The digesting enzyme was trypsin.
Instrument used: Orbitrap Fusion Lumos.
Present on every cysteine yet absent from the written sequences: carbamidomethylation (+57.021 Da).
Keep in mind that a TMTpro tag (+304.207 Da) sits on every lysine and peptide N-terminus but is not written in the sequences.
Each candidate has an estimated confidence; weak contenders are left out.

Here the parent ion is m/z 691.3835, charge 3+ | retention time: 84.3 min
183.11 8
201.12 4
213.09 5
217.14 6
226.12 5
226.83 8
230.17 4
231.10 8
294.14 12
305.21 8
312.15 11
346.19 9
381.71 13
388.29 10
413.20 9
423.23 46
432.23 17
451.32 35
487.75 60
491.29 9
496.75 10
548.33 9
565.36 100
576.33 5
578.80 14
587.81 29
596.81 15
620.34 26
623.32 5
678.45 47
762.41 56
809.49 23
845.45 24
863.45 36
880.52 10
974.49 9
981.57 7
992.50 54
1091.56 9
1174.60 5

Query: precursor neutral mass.
M = (m/z − 1.00728) × 3 = 2071.129 Da.

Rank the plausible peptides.
WEAATEVTAMINK
Chance of being right: 99%

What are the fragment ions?
- 183.11: VT-H2O internal
- 201.12: VT internal
- 213.09: TE-H2O internal
- 231.10: TE internal
- 305.21: whole tag
- 451.32: y1
- 491.29: b1
- 548.33: y2-NH3
- 565.36: y2
- 620.34: b2
- 678.45: y3
- 762.41: b4
- 809.49: y4
- 845.45: b5-H2O
- 863.45: b5
- 880.52: y5
- 974.49: b6-H2O
- 981.57: y6
- 992.50: b6
- 1091.56: b7
- 1174.60: b8-H2O